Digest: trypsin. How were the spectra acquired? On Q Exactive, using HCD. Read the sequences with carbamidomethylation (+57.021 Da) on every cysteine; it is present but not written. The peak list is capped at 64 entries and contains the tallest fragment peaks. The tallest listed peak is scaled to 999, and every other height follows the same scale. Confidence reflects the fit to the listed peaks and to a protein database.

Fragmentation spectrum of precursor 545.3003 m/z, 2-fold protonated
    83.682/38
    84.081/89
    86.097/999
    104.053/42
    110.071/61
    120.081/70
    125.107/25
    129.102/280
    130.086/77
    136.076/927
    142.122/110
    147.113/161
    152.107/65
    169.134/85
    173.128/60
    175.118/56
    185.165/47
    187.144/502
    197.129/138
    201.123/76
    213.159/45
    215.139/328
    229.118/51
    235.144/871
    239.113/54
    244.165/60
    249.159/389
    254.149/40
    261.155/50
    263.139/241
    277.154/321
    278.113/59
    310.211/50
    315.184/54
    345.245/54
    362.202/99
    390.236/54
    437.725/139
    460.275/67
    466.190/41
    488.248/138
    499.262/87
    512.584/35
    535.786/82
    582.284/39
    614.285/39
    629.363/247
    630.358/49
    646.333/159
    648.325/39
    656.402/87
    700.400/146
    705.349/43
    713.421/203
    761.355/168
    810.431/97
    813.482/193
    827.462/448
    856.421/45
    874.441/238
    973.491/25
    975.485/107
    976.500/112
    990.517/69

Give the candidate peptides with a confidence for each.
VYNGPVDVVK
Confidence: 0.99

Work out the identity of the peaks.
| m/z | ion |
|---|---|
| 147.113 | y1+ |
| 345.245 | y3+ |
| 460.275 | y4+ |
| 656.402 | y6+ |
| 713.421 | y7+ |
| 827.462 | y8+ |
| 990.517 | y9+ |
| 263.139 | b2+ |
| 129.102 | y1-H2O+ |
| 130.086 | y1-NH3+ |
| 810.431 | y8-NH3+ |
| 973.491 | y9-NH3+ |
| 235.144 | a2+ |
| 254.149 | GPV internal |
| 84.081 | immonium K-NH3 |
| 136.076 | immonium Y |
Likely co-fragmented peptide: LTLDFHTNK [z=2] - b2+ 215.139, y2+ 261.155, y3+ 362.202, y4+ 499.262, y5+ 646.333, y6+ 761.355, y7+ 874.441, y8+ 975.485